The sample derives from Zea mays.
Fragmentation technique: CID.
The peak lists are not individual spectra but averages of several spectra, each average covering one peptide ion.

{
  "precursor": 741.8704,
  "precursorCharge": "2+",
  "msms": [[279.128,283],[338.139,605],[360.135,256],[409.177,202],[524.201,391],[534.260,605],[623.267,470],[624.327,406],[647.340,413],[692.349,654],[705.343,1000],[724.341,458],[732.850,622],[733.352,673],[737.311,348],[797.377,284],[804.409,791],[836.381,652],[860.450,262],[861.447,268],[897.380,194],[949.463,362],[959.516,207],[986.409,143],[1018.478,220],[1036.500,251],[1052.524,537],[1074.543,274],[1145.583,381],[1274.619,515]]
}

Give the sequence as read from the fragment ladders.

The neutral mass of the precursor (m/z 741.8704, 2+) is 1481.726 Da.

We read the y series from the C-terminus, starting from water plus a proton (19.018):
y(n) 534.260: +515.242 = residues left unassigned
y(n) 647.340: +113.080 = L/I
y(n) 860.450: +213.110 = a gap that could be G + R, or N + V
y(n) 959.516: +99.066 = V
y(n) 1074.543: +115.027 = D
y(n) 1145.583: +71.040 = A
y(n) 1274.619: +129.036 = E
Beyond the last y ion, up to the whole peptide (MH+): 208.11 = a gap that could be A + H

b-ion ladder, read starting at the N-terminus, from a single proton (1.007):
b(n) 338.139: +337.132 = residues left unassigned
b(n) 409.177: +71.038 = A
b(n) 524.201: +115.024 = D
b(n) 623.267: +99.066 = V
b(n) 737.311: +114.044 = N
b(n) 836.381: +99.070 = V
b(n) 949.463: +113.082 = L/I
b(n) 1036.500: +87.037 = S
What remains between the final b ion and the whole peptide (MH+, less water)? 428.22 = residues left unassigned

Reading, N- to C-terminus: [gap 208.11]EADVNVLS[gap 428.22] (unresolved stretches are given as masses). I and L are not distinguished.

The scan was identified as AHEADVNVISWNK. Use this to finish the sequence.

208.11: AH, 208.096 by calculation
428.22: WNK, 428.217 by calculation
The whole peptide comes to 1481.726 Da, against 1481.726 measured.

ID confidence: 99%
Peak labels:
733.352	precursor-NH3++
836.381	b8+
732.850	precursor-H2O++
534.260	y4+
338.139	b3+
1274.619	y11+
623.267	b6+
647.340	y5+
524.201	b5+
1145.583	y10+
949.463	b9+
737.311	b7+
1074.543	y9+
861.447	y7+ iso1
860.450	y7+
1036.500	b10+
1018.478	b10-H2O+
959.516	y8+
409.177	b4+